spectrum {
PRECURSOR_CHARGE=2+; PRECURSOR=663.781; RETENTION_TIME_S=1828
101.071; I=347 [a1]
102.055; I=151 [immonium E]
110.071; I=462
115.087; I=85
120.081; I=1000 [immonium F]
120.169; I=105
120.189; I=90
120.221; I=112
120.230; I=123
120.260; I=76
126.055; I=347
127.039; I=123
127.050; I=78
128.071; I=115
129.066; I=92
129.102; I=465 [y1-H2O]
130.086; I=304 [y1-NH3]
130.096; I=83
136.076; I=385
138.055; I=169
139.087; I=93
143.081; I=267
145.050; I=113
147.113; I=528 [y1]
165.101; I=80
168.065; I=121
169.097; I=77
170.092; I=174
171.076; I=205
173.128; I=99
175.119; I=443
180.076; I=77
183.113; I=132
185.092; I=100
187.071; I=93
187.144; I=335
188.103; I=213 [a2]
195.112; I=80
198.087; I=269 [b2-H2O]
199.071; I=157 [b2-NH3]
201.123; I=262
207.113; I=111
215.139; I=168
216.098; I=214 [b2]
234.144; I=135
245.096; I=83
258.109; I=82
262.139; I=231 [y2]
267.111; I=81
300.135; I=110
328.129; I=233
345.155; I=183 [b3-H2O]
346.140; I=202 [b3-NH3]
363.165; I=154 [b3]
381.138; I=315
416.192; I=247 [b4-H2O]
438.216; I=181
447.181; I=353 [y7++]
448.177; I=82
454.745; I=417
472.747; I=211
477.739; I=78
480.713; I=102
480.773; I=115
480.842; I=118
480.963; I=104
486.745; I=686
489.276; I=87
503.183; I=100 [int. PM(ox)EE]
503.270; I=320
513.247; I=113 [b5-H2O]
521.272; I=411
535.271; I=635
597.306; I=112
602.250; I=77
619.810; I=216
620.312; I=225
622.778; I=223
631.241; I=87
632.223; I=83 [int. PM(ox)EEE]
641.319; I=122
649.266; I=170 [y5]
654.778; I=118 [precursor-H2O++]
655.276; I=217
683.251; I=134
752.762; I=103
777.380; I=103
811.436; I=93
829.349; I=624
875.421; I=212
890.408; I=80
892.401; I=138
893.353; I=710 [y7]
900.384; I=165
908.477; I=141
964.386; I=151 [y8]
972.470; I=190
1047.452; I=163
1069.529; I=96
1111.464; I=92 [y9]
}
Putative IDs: {"QSFAPM(ox)EEEDK": 0.99}
Calculated mass: 1325.5445 Da
Intensity explained: 33%
Cleavages seen: 6 of 10
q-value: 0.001
Protein match: LD11307p (Dmel\CG8545, A1Z909)
Residues: 30-40
Organism: Drosophila melanogaster
Order not fixed by the main ion series: Q1-S2, P5-M6

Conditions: Biological source: Drosophila melanogaster. For digestion, trypsin was used. Instrument: Q Exactive; fragmentation: HCD.